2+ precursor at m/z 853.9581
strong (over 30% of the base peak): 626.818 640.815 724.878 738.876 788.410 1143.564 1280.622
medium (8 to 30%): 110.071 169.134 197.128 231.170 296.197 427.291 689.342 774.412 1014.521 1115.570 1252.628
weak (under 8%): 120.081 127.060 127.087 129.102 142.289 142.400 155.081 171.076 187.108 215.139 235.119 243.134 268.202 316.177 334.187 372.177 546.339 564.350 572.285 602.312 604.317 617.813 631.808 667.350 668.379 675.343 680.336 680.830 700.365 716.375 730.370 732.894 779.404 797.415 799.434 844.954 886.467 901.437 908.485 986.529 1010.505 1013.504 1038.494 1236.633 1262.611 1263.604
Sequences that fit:
1) LEEATRVSQEHPVVL | confident
Chemical formula: C74H123N21O25; Error: +1.0 ppm; Intensity explained: 77%; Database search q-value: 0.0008; Protein: Carbamoyl-phosphate synthase [ammonia], mitochondrial (CPS1, P31327); Protein positions: 1152-1166; Protein's organism: Homo sapiens; Observed mass: 1705.902 Da; Order not fixed by the main ion series: A4-R6
Annotation:
m/z 110.07: Imm-H
m/z 169.13: internal PV-CO
m/z 187.11: internal VS
m/z 197.13: internal PV
m/z 215.14: a(2)
m/z 231.17: y(2)
m/z 235.12: internal HP
m/z 243.13: b(2)
m/z 296.20: internal PVV
m/z 334.19: internal HPV
m/z 372.18: b(3)
m/z 427.29: y(4)
m/z 564.35: y(5)
m/z 572.29: b(10)++
m/z 631.81: b(11)-H2O++
m/z 640.82: b(11)++
m/z 668.38: y(12)++
m/z 680.34: b(12)-H2O++
m/z 680.83: b(12)-NH3++
m/z 689.34: b(12)++
m/z 700.37: b(6)
m/z 732.89: y(13)++
m/z 738.88: b(13)++
m/z 779.40: b(14)-H2O++
m/z 788.41: b(14)++
m/z 797.42: y(14)++
m/z 799.43: b(7)
m/z 844.95: prec-H2O++
m/z 886.47: b(8)
m/z 908.49: y(8)
m/z 986.53: a(9)
m/z 1014.52: b(9)
m/z 1115.57: a(10)
m/z 1143.56: b(10)
m/z 1252.63: a(11)
m/z 1262.61: b(11)-H2O
m/z 1263.60: b(11)-NH3
m/z 1280.62: b(11)

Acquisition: The sample comes from Homo sapiens. Sample conditions: extract: HLA-I bound peptides (immunoprecipitation). No protease was added before measurement. Mass spectrometer: Orbitrap Fusion Lumos. Fragmentation method: HCD.